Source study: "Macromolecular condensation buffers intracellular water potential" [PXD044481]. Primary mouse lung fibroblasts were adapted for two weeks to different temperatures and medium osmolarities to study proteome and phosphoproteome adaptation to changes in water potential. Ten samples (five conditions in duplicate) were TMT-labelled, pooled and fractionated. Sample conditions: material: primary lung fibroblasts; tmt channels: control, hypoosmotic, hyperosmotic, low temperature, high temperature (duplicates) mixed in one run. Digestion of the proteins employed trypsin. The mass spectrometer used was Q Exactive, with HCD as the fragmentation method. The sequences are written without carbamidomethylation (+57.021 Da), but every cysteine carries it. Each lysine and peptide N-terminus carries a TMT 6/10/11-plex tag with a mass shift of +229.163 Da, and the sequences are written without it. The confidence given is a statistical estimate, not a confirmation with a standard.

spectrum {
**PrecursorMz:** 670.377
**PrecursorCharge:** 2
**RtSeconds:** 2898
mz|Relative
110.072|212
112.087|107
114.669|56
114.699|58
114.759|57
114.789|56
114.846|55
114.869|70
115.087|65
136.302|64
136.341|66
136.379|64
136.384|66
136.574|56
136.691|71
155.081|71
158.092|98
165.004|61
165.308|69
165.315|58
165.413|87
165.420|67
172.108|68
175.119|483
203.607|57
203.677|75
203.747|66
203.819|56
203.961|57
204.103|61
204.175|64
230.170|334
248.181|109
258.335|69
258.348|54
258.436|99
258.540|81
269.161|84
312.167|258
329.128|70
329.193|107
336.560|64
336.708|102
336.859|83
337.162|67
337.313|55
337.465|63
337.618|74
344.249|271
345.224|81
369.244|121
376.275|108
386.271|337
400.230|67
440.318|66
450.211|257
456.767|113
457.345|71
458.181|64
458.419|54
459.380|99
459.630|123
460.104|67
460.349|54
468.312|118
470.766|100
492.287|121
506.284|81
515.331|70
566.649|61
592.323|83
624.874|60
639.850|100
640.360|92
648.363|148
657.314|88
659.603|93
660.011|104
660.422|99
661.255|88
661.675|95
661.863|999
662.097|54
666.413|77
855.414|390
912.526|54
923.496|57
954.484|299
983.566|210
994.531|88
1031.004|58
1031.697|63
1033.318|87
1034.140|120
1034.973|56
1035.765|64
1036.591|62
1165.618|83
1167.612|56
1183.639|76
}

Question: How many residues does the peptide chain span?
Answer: It has 10 residues.

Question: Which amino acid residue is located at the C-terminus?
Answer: The residue is arginine (R).

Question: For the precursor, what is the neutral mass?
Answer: The calculation (m/z − 1.00728) × 2 returns 1338.739 Da.

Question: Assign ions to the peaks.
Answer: p-NH3(2+) (661.86); y1 (175.12); y8 (855.41); b1 (386.27); whole tag (230.17); y9 (954.48); y3-NH3 (312.17); b2-NH3 (468.31); y3 (329.19); immonium R-NH3 (112.09); b6(2+) (470.77); y1-NH3 (158.09); b7-NH3 (994.53); y6 (657.31); b7(2+) (506.28); b4-NH3 (666.41); a2 (457.35); PCA internal (329.13); y4 (400.23); b6-NH3 (923.50)

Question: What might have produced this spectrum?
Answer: RVPTPCAPGR, probability 0.99

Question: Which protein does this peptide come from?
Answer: Latent-transforming growth factor beta-binding protein 4 (Ltbp4, Q8K4G1), residues 636 to 645.

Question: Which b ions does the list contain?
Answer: b1, b6 and b7.

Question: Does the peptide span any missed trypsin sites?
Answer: Yes; the enzyme missed 1, after R1.

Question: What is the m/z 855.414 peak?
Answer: m/z 855.414 is y8: the last 8 residues (PTPCAPGR), charge 1+.